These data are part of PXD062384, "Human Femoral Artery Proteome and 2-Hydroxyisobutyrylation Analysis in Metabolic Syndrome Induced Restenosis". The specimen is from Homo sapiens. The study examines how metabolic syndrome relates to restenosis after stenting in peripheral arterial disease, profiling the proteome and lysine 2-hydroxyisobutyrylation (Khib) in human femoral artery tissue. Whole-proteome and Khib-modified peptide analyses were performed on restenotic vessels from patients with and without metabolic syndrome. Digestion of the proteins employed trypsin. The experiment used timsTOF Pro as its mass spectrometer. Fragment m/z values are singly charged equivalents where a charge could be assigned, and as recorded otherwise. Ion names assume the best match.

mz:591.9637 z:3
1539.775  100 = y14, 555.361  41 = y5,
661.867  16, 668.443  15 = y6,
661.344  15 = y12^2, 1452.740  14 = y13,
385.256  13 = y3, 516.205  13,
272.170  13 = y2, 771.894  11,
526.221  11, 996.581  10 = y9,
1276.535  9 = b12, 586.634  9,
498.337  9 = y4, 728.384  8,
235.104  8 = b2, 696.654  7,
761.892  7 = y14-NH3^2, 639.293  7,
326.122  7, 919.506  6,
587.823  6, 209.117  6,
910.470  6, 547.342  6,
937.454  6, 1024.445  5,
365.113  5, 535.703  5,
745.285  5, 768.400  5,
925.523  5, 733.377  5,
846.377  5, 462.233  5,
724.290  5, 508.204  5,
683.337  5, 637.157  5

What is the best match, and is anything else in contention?
SFSMMGHAEQLGLIPR
Reliability: very high